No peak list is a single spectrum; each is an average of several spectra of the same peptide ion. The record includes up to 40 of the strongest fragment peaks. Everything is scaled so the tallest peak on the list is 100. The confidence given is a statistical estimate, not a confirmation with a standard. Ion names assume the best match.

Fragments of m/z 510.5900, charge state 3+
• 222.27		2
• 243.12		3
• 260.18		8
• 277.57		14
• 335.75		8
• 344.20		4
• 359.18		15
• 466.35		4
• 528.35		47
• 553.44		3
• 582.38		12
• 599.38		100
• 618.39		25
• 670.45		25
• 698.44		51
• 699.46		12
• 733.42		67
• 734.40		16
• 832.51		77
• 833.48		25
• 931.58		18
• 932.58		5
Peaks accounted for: {"y8(2+)": 466.35, "b4": 528.35, "b5-17": 582.38, "b5": 599.38, "y5": 618.39, "a6": 670.45, "b6": 698.44, "b6 iso1": 699.46, "y6": 733.42, "y6 iso1": 734.40, "y7": 832.51, "y7 iso1": 833.48, "y8": 931.58, "y8 iso1": 932.58}
Top hit: ERNQAVVDENVEK
Confidence: highly likely, 90%
Close rivals: none
Modifications: none
Formula: C62H104N20O25
Theoretical neutral mass: 1528.7481 Da
Explained intensity: 90%
Cleavages seen: 5 of 12
Protein: Glutathione S-transferase 4 (GST4, P46420)
Residues the ladder does not order: E1-Q4, E9-K13

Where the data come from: Sample: Zea mays. Dissociation method: HCD. Fragment masses are of low resolution, good to about 0.5 m/z.